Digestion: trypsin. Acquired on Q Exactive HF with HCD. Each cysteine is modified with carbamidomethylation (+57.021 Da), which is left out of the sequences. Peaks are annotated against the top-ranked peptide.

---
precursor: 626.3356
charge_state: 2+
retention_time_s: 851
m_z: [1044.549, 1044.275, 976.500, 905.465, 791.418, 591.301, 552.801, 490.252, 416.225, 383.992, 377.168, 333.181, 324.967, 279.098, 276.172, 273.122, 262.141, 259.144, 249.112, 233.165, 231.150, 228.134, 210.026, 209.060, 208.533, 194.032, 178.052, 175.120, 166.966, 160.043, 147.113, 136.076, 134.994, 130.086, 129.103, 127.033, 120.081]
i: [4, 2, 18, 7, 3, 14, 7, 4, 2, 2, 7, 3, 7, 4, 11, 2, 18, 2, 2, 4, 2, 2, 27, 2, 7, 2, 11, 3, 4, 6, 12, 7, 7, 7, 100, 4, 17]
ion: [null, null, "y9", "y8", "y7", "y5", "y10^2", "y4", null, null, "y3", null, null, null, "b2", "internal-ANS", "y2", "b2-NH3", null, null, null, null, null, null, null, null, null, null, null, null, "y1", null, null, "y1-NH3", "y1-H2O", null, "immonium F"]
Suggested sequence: FKANSITIDDK
Est. probability: 99%
Modified residues: none
Chemical formula: C55H90N14O19
Theoretical neutral mass: 1250.6507 Da
Mass error: +4.8 ppm
Matched intensity: 67%
Bond coverage: 9 of 10
Neutral mass: 1250.657 Da
Stretches of unproven order: S5-I6